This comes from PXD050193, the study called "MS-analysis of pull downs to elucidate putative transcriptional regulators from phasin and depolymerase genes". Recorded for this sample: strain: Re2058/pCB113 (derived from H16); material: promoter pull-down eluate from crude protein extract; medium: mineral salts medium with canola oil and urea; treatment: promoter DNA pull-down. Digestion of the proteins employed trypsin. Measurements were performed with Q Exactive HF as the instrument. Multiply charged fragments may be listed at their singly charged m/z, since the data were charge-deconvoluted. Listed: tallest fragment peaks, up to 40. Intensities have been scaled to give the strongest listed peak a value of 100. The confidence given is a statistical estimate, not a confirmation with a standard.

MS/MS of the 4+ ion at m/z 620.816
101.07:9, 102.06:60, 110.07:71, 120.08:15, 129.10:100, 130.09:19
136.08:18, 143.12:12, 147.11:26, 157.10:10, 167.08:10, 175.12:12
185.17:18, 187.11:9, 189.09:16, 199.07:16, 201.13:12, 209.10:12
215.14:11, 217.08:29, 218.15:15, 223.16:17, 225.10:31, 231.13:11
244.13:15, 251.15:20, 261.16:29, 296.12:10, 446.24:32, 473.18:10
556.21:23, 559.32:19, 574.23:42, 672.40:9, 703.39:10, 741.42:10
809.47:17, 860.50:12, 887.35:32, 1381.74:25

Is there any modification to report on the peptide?
Yes. Modification list: oxidation on M4.

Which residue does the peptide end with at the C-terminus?
The residue is lysine (K).

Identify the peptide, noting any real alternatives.
SHTM[+15.9949]TPSEIVSELDKHIIGQNK
Probability: 0.99

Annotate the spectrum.
Imm-Q = 101.07, Imm-E = 102.06, Imm-H = 110.07, y1-H2O = 129.10, y1-NH3 = 130.09, y1 = 147.11, int VS = 187.11, int SE-CO = 189.09, int SE-H2O = 199.07, int SE = 217.08, int HI-CO = 223.16, b2 = 225.10, y2-NH3 = 244.13, int HI = 251.15, y2 = 261.16, y4 = 446.24, b4 = 473.18, b5-H2O = 556.21, y5 = 559.32, b5 = 574.23, y6 = 672.40, y7 = 809.47, b8 = 887.35, y12 = 1381.74

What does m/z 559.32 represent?
It is y5 at m/z 559.32: the last 5 residues (IGQNK), charge 1+.

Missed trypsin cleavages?
1 altogether: after K15.

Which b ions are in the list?
b2, b4, b5 and b8.

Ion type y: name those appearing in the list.
y1, y2, y4, y5, y6, y7 and y12.